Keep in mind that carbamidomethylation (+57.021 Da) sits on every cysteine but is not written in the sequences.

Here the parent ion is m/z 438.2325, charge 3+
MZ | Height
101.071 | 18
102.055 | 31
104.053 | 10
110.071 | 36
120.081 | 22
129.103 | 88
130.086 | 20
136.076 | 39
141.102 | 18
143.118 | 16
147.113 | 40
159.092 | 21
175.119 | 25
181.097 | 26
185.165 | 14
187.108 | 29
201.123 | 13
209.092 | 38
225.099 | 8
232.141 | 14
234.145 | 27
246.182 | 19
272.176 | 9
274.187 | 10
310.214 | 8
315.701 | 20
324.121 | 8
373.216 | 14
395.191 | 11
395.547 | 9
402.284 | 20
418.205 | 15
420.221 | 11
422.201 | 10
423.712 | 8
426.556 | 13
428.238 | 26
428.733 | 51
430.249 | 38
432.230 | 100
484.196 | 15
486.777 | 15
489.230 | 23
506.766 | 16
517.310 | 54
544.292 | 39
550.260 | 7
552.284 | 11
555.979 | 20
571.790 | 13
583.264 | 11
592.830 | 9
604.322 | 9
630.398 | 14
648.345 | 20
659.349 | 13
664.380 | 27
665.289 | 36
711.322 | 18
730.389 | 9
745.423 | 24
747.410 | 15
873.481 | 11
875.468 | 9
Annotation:
- 175.12: y1
- 274.19: y2
- 402.28: y3
- 517.31: y4
- 630.40: y5
- 315.70: y5(2+)
- 745.42: y6
- 373.22: y6(2+)
- 873.48: y7
- 486.78: y8(2+)
- 544.29: y9(2+)
- 395.55: y10(3+)
- 428.24: y7-18(2+)
- 428.73: y7-17(2+)
- 209.09: b2-17
- 324.12: b3-17
- 422.20: b4-18
- 550.26: b5-18
- 665.29: b6-18
- 101.07: a1
- 432.23: precursor-18(3+)
ID: QPDVQDIDKVR - very high
Elemental formula: C55H93N17O20; Mass error: -2.0 ppm; Cleavages seen: 10 of 10; Order taken from the database: none

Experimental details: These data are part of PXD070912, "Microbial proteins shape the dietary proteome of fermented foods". Sample conditions: material: tempeh; extract: SDS lysate, S-Trap tryptic peptides. The digestion used trypsin. For these measurements the instrument was Orbitrap Exploris 480 and fragmentation was done by HCD.